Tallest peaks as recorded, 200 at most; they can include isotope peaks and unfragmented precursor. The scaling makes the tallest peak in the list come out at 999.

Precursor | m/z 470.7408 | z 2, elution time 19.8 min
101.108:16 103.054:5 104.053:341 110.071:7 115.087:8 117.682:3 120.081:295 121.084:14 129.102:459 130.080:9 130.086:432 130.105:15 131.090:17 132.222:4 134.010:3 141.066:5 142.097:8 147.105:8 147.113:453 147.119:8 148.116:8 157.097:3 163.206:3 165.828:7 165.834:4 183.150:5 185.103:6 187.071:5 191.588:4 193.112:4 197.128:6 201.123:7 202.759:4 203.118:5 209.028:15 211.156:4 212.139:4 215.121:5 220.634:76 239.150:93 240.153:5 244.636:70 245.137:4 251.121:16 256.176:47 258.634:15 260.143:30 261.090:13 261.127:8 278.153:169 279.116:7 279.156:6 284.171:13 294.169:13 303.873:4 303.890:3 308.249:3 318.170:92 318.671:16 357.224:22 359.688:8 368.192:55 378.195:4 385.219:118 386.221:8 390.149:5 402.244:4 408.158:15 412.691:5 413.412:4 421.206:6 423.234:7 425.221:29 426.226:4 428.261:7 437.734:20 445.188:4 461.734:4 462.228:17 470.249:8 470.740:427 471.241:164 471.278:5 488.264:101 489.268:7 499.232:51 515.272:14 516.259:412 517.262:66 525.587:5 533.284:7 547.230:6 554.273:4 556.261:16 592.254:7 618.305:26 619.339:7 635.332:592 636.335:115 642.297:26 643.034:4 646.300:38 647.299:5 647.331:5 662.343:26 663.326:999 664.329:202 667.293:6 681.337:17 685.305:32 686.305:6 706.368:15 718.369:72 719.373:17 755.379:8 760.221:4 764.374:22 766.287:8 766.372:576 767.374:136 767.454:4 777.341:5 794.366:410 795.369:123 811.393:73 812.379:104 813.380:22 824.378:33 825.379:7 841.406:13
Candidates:
* VREMFMK [very strong]
Theoretical neutral mass: 939.4670 Da
Intensity explained: 88%
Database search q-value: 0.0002
From protein: NADH dehydrogenase [ubiquinone] 1 alpha subcomplex subunit 6 (NDUFA6, P56556)
Location: 63-69
Organism: Homo sapiens
Measured neutral mass: 939.467 Da
Residues the ladder does not order: none
Assignments: 147.113 is y(1), 278.153 is y(2), 425.221 is y(3), 556.261 is y(4), 685.305 is y(5), 841.406 is y(6), 421.206 is y(6)^2, 256.176 is b(2), 385.219 is b(3), 516.259 is b(4), 258.634 is b(4)^2, 663.326 is b(5), 794.366 is b(6), 129.102 is y(1)-H2O, 130.086 is y(1)-NH3, 260.143 is y(2)-H2O, 261.127 is y(2)-NH3, 667.293 is y(5)-H2O, 824.378 is y(6)-NH3, 412.691 is y(6)-NH3^2, 239.150 is b(2)-NH3, 368.192 is b(3)-NH3, 499.232 is b(4)-NH3, 646.300 is b(5)-NH3, 777.341 is b(6)-NH3, 357.224 is a(3), 488.264 is a(4), 635.332 is a(5), 766.372 is a(6), 461.734 is precursor-H2O^2, 462.228 is precursor-NH3^2, 470.740 is precursor^2, 251.121 is internal MF-CO, 261.090 is internal EM, 279.116 is internal MF, 390.149 is internal EMF-H2O, 408.158 is internal EMF, 101.108 is imm K, 104.053 is imm M, 120.081 is imm F, 121.084 is imm F+i, 130.105 is y(1)-H2O+i, 131.090 is y(1)-NH3+i, 148.116 is y(1)+i, 240.153 is b(2)-NH3+i, 279.156 is y(2)+i, 386.221 is b(3)+i, 426.226 is y(3)+i, 471.241 is precursor^2+i, 489.268 is a(4)+i, 517.262 is b(4)+i, 636.335 is a(5)+i, 647.299 is b(5)-NH3+i, 664.329 is b(5)+i, 686.305 is y(5)+i, 767.374 is a(6)+i, 795.369 is b(6)+i, 825.379 is y(6)-NH3+i

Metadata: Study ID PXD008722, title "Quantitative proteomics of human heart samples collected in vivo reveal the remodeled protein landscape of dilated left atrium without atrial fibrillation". The specimen is from Homo sapiens. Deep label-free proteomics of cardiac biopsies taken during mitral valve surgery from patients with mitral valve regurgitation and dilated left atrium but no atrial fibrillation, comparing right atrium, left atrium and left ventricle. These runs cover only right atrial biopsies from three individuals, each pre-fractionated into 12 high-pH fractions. Sample details: material: right atrium biopsy; clinical group: mitral valve regurgitation; fraction: 11. The digest was prepared with trypsin. Tandem mass spectra were obtained on Q Exactive by means of HCD fragmentation.